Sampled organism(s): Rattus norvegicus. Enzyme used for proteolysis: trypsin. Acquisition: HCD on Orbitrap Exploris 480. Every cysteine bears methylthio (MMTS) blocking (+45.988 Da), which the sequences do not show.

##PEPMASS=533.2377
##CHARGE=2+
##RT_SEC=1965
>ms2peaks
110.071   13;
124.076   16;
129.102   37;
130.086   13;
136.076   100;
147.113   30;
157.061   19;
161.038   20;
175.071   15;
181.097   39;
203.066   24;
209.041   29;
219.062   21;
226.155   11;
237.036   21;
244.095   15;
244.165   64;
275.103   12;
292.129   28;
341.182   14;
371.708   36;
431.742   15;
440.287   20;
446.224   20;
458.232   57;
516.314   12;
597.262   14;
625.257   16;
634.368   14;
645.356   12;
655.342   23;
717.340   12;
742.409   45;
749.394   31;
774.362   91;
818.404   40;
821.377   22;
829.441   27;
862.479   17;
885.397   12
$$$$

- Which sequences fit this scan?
  SCSPELQQK 0.99

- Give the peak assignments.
  129.102 is y1-H2O | 130.086 is y1-NH3 | 147.113 is y1 | 209.041 is a2 | 237.036 is b2 | 371.708 is y6++ | 516.314 is y4 | 645.356 is y5 | 742.409 is y6 | 829.441 is y7

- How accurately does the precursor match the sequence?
  m/z calculated: 533.2388. Resulting error: -2.1 ppm.

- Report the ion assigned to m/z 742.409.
  It is y6 at m/z 742.409: the last 6 residues (PELQQK), charge 1+.